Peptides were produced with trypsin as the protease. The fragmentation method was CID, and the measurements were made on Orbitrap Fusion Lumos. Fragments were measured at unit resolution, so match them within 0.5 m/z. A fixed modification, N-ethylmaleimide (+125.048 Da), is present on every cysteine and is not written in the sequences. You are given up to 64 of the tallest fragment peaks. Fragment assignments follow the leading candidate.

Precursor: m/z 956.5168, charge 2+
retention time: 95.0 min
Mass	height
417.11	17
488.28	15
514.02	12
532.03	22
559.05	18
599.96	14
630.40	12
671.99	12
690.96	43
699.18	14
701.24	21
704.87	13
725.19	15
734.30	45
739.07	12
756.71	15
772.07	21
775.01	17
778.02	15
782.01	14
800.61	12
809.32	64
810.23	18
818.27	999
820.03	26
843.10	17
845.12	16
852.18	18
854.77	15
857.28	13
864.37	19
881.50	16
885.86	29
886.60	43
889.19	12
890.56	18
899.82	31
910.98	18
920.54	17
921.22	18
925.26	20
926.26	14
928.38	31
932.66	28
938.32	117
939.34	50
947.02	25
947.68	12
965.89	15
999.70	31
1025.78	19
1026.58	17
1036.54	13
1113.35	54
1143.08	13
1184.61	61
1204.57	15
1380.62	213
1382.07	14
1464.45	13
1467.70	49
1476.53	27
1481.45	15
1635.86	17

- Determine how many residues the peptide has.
  19 residues long.

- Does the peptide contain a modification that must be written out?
  None.

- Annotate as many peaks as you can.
  701.24 y7, 772.07 y8, 886.60 y9, 1113.35 y11, 1184.61 y12, 1380.62 y14, 690.96 y14++, 734.30 y15++, 818.27 y17++, 899.82 y18++, 532.03 b5, 809.32 y17-H2O++

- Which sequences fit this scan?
  IYPASPVANLNAAAAAIER
Probability correct: 99%

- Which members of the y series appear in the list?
  y7, y8, y9, y11, y12, y14, y15, y17 and y18.

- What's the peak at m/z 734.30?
  Ion y15++ is the peak at m/z 734.30: the last 15 residues (SPVANLNAAAAAIER), charge 2+.

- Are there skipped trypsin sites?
  None were missed.